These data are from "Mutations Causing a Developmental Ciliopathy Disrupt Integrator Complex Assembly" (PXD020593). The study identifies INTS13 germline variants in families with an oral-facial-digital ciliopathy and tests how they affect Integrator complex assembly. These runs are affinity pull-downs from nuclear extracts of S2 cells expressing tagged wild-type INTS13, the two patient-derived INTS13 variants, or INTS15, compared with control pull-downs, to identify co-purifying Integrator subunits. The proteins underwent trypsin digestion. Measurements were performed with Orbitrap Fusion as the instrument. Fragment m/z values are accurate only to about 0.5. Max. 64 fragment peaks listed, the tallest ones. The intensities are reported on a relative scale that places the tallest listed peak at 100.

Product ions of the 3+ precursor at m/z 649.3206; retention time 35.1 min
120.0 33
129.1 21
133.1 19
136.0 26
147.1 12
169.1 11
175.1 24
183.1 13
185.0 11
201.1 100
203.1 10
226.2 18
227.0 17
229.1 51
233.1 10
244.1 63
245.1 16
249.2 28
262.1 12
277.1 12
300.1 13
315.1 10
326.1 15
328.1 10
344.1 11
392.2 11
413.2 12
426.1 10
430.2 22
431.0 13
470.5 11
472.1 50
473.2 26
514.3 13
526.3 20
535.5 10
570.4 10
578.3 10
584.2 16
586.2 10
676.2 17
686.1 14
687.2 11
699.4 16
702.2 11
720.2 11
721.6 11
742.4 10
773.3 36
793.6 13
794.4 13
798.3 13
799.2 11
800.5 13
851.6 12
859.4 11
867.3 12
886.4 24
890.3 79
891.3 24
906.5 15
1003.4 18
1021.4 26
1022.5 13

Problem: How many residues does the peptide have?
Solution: Its length is 17 residues.

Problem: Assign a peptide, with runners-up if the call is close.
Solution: DIMAFVEHLPTFDGTPR (very high)

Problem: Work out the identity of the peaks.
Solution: 201.1 is a2, 890.3 is y8, 229.1 is b2, 472.1 is b8^2+, 120.0 is Imm-F, 886.4 is b16^2+, 175.1 is y1, 891.3 is y8 13C, 430.2 is y4, 1003.4 is y9, 413.2 is y4-17 or b4-18, 859.4 is y15^2+, 578.3 is b5

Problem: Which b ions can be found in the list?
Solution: b2, b5, b8 and b16.